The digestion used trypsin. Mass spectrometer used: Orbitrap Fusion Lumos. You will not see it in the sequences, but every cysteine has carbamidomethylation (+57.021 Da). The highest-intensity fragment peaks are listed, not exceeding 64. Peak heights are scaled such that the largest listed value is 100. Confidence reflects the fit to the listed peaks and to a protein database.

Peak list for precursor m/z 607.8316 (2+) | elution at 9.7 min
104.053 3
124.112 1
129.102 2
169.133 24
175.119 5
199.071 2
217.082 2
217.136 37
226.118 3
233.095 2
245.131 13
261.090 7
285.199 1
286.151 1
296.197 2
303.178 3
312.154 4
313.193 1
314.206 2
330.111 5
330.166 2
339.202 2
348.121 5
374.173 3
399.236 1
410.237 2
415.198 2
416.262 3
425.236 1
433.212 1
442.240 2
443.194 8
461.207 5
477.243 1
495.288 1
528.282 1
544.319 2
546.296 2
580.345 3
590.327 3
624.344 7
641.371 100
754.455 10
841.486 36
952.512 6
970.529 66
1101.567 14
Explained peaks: 175.119 y(1) +R; 303.178 y(2) +Q; 416.262 y(3) +I; 544.319 y(4) +Q; 641.371 y(5) +P; 754.455 y(6) +L; 841.486 y(7) +S; 970.529 y(8) +E; 1101.567 y(9) +M; 245.131 b(2) +IM; 374.173 b(3) +E; 461.207 b(4) +S; 286.151 y(2)-NH3; 399.236 y(3)-NH3; 624.344 y(5)-NH3; 952.512 y(8)-H2O; 443.194 b(4)-H2O; 217.136 a(2); 433.212 a(4); 199.071 int ES-H2O; 217.082 int ES; 226.118 int PQ; 233.095 int ME-CO; 261.090 int ME; 312.154 int ESL-H2O; 330.111 int MES-H2O; 330.166 int ESL; 339.202 int LPQ; 348.121 int MES; 104.053 Imm-M
Sequence: IMESLPQIQR (prob. 0.99)
Molecular formula: C52H91N15O16S | Calculated monoisotopic mass: 1213.6489 Da | Backbone bonds with an ion: 9 of 9 | Neutral mass: 1213.649 Da